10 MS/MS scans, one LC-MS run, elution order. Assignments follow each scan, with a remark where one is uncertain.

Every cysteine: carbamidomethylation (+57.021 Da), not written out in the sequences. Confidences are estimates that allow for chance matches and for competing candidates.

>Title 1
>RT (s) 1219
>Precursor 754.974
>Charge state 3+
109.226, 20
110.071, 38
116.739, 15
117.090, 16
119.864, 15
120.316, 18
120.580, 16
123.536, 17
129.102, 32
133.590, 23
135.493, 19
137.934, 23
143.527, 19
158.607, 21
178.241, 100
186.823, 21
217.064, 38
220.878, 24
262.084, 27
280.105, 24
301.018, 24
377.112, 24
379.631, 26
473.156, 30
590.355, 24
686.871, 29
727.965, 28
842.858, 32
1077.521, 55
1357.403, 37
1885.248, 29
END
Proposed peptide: M[Oxidation]NDTTM[Oxidation]HYCPGCSHGVVHK
Confidence: 60%
Assignments:
  1077.521 y(10)
  842.858 y(14) 2+
  262.084 b(2)
  377.112 b(3)
  129.102 y(1)-H2O
  110.071 immonium H

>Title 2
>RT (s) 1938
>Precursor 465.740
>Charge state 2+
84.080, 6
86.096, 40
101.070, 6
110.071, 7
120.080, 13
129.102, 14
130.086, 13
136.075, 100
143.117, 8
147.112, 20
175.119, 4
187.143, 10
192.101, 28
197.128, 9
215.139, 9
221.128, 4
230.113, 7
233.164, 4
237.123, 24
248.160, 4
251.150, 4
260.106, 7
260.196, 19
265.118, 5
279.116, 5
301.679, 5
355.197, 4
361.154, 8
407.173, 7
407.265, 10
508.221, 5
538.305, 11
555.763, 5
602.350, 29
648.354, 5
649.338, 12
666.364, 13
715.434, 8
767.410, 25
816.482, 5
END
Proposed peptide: YTQMFIK
Confidence: 99%
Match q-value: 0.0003; Order taken from the database: none
Assignments:
  147.112 y(1)
  260.196 y(2)
  407.265 y(3)
  538.305 y(4)
  666.364 y(5)
  767.410 y(6)
  265.118 b(2)
  129.102 y(1)-H2O
  130.086 y(1)-NH3
  649.338 y(5)-NH3
  237.123 a(2)
  230.113 int TQ
  260.106 int QM
  279.116 int MF
  361.154 int TQM
  407.173 int QMF
  508.221 int TQMF
  84.080 immonium K-NH3
  86.096 immonium L/I
  101.070 immonium Q
  120.080 immonium F
  136.075 immonium Y

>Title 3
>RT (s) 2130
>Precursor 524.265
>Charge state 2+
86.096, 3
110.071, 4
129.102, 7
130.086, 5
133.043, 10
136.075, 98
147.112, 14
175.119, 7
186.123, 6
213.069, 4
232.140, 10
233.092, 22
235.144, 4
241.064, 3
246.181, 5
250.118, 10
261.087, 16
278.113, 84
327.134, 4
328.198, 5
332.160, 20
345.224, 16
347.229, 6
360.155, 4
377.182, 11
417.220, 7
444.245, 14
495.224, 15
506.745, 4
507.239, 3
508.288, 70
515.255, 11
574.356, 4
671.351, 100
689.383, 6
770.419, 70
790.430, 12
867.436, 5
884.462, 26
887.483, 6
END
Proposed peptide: YNVYYLGR
Confidence: 99%
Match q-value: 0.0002; Order taken from the database: none
Assignments:
  175.119 y(1)
  232.140 y(2)
  345.224 y(3)
  508.288 y(4)
  671.351 y(5)
  770.419 y(6)
  884.462 y(7)
  278.113 b(2)
  377.182 b(3)
  328.198 y(3)-NH3
  867.436 y(7)-NH3
  261.087 b(2)-NH3
  360.155 b(3)-NH3
  250.118 a(2)
  327.134 int YY
  86.096 immonium L/I
  136.075 immonium Y

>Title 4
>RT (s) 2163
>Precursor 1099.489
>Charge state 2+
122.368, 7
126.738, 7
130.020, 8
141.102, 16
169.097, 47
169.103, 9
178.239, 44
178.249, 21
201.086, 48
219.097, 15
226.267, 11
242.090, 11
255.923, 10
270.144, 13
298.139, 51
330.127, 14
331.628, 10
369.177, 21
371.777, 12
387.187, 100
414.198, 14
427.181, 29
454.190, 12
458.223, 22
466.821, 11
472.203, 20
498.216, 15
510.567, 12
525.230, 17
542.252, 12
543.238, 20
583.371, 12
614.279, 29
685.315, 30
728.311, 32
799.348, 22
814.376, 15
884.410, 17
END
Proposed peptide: AAEAEAAAQAEAPAEETEAPAEA
Confidence: 90%
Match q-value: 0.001; Order taken from the database: A1-E5, Q9-A10, E11-E18, P20-A21, E22-A23
Assignments:
  219.097 y(2)
  387.187 y(4)
  458.223 y(5)
  472.203 b(5)
  543.238 b(6)
  614.279 b(7)
  685.315 b(8)
  884.410 b(10)
  201.086 y(2)-H2O
  369.177 y(4)-H2O
  799.348 y(8)-H2O
  454.190 b(5)-H2O
  525.230 b(6)-H2O
  141.102 int AP-CO
  169.097 int AP
  298.139 int EAP
  330.127 int EAE
  427.181 int PAEE

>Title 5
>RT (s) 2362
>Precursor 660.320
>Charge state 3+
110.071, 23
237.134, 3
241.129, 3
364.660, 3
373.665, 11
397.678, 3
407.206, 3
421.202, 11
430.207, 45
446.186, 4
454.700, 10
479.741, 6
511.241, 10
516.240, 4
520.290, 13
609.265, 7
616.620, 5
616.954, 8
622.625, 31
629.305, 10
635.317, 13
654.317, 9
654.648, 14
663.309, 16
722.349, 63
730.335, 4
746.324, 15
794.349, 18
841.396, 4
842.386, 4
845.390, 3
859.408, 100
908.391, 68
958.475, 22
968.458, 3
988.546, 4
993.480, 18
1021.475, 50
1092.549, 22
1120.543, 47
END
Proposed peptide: TREEFMNLVHSDTMRI
Confidence: 99%
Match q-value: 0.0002; Order taken from the database: T1-E4, T13-I16
Assignments:
  520.290 y(4)
  635.317 y(5)
  722.349 y(6)
  859.408 y(7)
  430.207 y(7) 2+
  958.475 y(8)
  479.741 y(8) 2+
  516.240 b(4)
  663.309 b(5)
  794.349 b(6)
  397.678 b(6) 2+
  908.391 b(7)
  454.700 b(7) 2+
  1021.475 b(8)
  511.241 b(8) 2+
  1120.543 b(9)
  629.305 b(10) 2+
  730.335 b(12) 2+
  841.396 y(7)-H2O
  842.386 y(7)-NH3
  421.202 y(7)-H2O 2+
  241.129 b(2)-NH3
  446.186 b(7)-NH3 2+
  993.480 a(8)
  1092.549 a(9)
  654.317 precursor-H2O 3+
  654.648 precursor-NH3 3+
  237.134 int VH
  110.071 immonium H

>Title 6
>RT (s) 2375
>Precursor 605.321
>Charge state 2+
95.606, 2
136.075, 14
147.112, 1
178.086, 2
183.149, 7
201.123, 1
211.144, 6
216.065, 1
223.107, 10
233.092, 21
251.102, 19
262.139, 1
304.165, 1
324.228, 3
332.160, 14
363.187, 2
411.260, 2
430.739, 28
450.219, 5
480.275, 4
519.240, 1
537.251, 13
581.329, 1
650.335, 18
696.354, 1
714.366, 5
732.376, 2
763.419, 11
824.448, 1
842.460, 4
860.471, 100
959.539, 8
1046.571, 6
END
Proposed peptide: YSVPLLSSTDK
Confidence: 99%
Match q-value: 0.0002; Order taken from the database: none
Assignments:
  147.112 y(1)
  262.139 y(2)
  363.187 y(3)
  450.219 y(4)
  537.251 y(5)
  650.335 y(6)
  763.419 y(7)
  860.471 y(8)
  430.739 y(8) 2+
  959.539 y(9)
  480.275 y(9) 2+
  1046.571 y(10)
  251.102 b(2)
  519.240 y(5)-H2O
  842.460 y(8)-H2O
  233.092 b(2)-H2O
  332.160 b(3)-H2O
  223.107 a(2)
  183.149 int PL-CO
  201.123 int LS
  211.144 int PL
  324.228 int PLL
  411.260 int PLLS
  136.075 immonium Y

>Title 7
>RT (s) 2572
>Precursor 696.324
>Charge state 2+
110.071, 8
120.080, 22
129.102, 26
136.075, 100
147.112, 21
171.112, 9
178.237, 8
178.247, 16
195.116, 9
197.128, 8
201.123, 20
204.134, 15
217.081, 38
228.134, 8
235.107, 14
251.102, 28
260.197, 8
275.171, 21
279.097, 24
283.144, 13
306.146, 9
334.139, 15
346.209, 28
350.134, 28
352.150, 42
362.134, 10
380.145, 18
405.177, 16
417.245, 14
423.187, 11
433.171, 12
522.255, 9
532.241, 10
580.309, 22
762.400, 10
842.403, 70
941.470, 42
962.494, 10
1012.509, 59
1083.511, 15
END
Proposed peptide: TDYAVFDYAAAGK
Confidence: 99%
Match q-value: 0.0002; Order taken from the database: T1-D2, F6-D7
Assignments:
  147.112 y(1)
  204.134 y(2)
  275.171 y(3)
  346.209 y(4)
  417.245 y(5)
  580.309 y(6)
  842.403 y(8)
  941.470 y(9)
  1012.509 y(10)
  217.081 b(2)
  380.145 b(3)
  129.102 y(1)-H2O
  362.134 b(3)-H2O
  433.171 b(4)-H2O
  532.241 b(5)-H2O
  352.150 a(3)
  171.112 int AV
  235.107 int YA
  251.102 int DY-CO
  279.097 int DY
  306.146 int YAA
  350.134 int DYA
  120.080 immonium F
  136.075 immonium Y

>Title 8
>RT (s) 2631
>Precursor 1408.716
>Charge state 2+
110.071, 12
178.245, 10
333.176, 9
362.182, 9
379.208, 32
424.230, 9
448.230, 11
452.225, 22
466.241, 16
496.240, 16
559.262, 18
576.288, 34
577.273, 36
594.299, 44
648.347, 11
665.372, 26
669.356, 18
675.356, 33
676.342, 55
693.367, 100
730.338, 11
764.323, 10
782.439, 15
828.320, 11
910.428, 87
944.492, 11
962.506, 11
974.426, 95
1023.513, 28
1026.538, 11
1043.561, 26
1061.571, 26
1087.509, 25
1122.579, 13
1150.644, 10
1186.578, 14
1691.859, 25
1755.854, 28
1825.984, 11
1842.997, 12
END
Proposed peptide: QLHSQVPATVPANSSIVLPM[Oxidation]SFYADK
Confidence: 90%
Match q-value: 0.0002; Order taken from the database: Q1-H3, P7-T9, P11-I16, P19-M20, S21-F22, A24-K26
Assignments:
  333.176 y(3)
  496.240 y(4)
  730.338 y(6)
  974.426 y(8)
  1087.509 y(9)
  1186.578 y(10)
  1755.854 y(16)
  379.208 b(3)
  466.241 b(4)
  594.299 b(5)
  693.367 b(6)
  962.506 b(9)
  1061.571 b(10)
  1842.997 b(18)
  910.428 y(8)-CH4SO
  1023.513 y(9)-CH4SO
  1122.579 y(10)-CH4SO
  1691.859 y(16)-CH4SO
  362.182 b(3)-NH3
  448.230 b(4)-H2O
  576.288 b(5)-H2O
  577.273 b(5)-NH3
  675.356 b(6)-H2O
  676.342 b(6)-NH3
  944.492 b(9)-H2O
  1043.561 b(10)-H2O
  1825.984 b(18)-NH3
  665.372 a(6)
  452.225 int HSQV
  110.071 immonium H

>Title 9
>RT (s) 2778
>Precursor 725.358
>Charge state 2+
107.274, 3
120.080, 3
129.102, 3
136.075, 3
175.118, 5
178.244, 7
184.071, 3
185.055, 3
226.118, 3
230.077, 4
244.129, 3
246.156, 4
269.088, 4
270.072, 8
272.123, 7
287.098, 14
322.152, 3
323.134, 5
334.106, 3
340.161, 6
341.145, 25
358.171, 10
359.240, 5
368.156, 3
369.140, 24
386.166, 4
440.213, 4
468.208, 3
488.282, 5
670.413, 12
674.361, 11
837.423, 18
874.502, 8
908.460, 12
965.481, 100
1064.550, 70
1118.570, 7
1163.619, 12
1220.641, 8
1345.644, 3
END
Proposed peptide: NDGVVGAYWEIAR
Confidence: 99%
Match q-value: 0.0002; Order taken from the database: N1-D2
Assignments:
  175.118 y(1)
  246.156 y(2)
  359.240 y(3)
  488.282 y(4)
  674.361 y(5)
  837.423 y(6)
  908.460 y(7)
  965.481 y(8)
  1064.550 y(9)
  1163.619 y(10)
  1220.641 y(11)
  230.077 b(2)
  287.098 b(3)
  386.166 b(4)
  269.088 b(3)-H2O
  270.072 b(3)-NH3
  368.156 b(4)-H2O
  369.140 b(4)-NH3
  468.208 b(5)-NH3
  358.171 a(4)
  272.123 int DGV
  136.075 immonium Y
Looks chimeric with: DAM[Oxidation]DEGFPELAIK (2+, m/z 726.34): b(3) 334.106, y(6) 670.413, y(8) 874.502, y(10) 1118.570

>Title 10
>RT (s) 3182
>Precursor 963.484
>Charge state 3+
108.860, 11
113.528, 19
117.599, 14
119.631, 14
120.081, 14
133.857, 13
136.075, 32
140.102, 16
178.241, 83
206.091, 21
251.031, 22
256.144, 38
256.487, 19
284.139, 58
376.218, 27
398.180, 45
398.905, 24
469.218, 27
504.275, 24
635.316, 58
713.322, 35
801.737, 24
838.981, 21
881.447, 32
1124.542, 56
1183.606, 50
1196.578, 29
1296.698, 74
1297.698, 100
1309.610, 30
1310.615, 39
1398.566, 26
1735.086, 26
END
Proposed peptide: YVEPSHPILFLPWNADQFVMQTQK
Confidence: 90%
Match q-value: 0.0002; Order taken from the database: Y1-H6, P7-F10, P12-W13, N14-A15, D16-Q17, F18-V19, T22-K24
Assignments:
  376.218 y(3)
  504.275 y(4)
  635.316 y(5)
  881.447 y(7)
  1124.542 y(9)
  1309.610 y(11)
  713.322 b(6)
  1183.606 b(10)
  1296.698 b(11)
  398.180 int PWN
  469.218 int PWNA
  120.081 immonium F
  136.075 immonium Y
  1297.698 b(11) iso1
  1310.615 y(11) iso1

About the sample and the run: organism=Prevotella intermedia ATCC 25611 = DSM 20706. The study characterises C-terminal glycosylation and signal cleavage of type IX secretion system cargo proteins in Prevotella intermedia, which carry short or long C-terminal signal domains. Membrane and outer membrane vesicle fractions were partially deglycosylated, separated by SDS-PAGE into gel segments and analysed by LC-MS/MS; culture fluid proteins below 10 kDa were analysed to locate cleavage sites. Conditions of this sample: strain: ATCC 25611; medium: brain-heart infusion and tryptic soy broth with hemin, vitamin K and cysteine; time: 24 h growth. The protease used was trypsin. The measurements used Orbitrap Fusion Lumos as the mass spectrometer and HCD for fragmentation.